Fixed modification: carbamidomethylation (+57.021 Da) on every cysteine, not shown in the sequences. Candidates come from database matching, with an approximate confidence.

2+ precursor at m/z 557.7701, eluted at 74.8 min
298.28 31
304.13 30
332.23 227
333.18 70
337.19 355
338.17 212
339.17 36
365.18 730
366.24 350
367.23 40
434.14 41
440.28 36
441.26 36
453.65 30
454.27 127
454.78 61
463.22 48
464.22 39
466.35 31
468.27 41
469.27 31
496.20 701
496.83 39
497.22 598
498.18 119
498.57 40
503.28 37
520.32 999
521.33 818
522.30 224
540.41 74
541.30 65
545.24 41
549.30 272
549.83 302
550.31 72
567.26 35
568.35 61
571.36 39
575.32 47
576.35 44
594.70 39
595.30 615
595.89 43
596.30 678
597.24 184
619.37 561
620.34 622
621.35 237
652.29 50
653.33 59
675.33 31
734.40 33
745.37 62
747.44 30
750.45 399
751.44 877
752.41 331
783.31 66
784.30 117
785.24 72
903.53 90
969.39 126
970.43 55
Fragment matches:
* 332.23 = y3
* 463.22 = y4
* 520.32 = y5
* 619.37 = y6
* 750.45 = y7
* 365.18 = b4
* 496.20 = b5
* 595.30 = b6
* 652.29 = b7
* 783.31 = b8
* 503.28 = y5-NH3
* 337.19 = a4
* 468.27 = a5
Top candidate: [Gln->pyro-Glu]-QPGVMVGMGQK
Chance of being right: 99%
Not ruled out: none
Modifications: cyclisation to pyroglutamate on the N-terminus
Molecular formula: C47H79N13O14S2
Precursor error: -4.9 ppm
Share of listed intensity explained: 38%
Cleavages seen: 5 of 10
Residues whose order the peaks leave open: Q1-V4, G9-K11

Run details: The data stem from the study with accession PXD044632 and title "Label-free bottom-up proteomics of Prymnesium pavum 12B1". The material is from Prymnesium parvum. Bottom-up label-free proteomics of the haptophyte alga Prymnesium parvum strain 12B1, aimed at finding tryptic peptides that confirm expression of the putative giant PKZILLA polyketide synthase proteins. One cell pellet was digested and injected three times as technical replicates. Sample details: strain: 12B1; material: lyophilized cell pellet; extract: tryptic peptides (urea/SDS lysate). Proteins were digested with trypsin. Which instrument and fragmentation? Orbitrap Fusion and CID. Low-resolution MS/MS; allow 0.5 m/z on fragment masses.